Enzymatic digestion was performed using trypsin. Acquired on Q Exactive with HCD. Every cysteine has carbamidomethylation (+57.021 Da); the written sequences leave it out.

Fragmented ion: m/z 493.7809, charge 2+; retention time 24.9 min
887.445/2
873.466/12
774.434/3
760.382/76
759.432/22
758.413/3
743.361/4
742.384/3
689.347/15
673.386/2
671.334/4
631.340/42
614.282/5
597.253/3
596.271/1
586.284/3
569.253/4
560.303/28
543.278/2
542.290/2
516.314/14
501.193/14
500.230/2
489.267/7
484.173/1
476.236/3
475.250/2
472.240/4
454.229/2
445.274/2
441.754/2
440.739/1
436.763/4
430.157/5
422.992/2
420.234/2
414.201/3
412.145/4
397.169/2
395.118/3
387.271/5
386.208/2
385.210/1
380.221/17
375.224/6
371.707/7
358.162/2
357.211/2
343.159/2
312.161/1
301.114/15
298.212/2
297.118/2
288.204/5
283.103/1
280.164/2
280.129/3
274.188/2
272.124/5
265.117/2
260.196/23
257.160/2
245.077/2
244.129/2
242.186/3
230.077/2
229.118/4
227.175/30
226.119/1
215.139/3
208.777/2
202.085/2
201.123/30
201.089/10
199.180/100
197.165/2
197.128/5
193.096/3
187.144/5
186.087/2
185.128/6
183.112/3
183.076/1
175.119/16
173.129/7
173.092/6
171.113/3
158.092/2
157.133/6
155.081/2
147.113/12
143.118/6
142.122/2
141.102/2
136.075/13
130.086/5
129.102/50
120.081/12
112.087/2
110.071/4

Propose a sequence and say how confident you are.
LLAEANDLK (0.99)

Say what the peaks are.
y1-H2O 129.102, y1-NH3 130.086, y1 147.113, int(LA-CO) 157.133, int(AN-CO) 158.092, int(AE-CO) 173.092, int(AE-H2O) 183.076, int(LA) 185.128, int(AN) 186.087, a2 199.180, int(AE) 201.089, int(DL-CO) 201.123, b2 227.175, int(DL) 229.118, int(ND) 230.077, y2-H2O 242.186, y2 260.196, int(AEA) 272.124, b3 298.212, int(AND) 301.114, int(NDL) 343.159, y3-H2O 357.211, y3 375.224, int(LAEA) 385.210, int(ANDL) 414.201, int(EAND) 430.157, y4-NH3 472.240, y4 489.267, y5-H2O 542.290, y5-NH3 543.278, y5 560.303, y6-H2O 671.334, y6 689.347, y7-NH3 743.361, y7 760.382, y8 873.466

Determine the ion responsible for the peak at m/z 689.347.
m/z 689.347 represents y6, namely the last 6 residues (EANDLK), charge 1+.

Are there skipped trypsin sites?
There are none.

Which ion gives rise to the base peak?
The peak at m/z 199.180 is the ion a2, which here means the first 2 residues (LL), charge 1+, minus CO.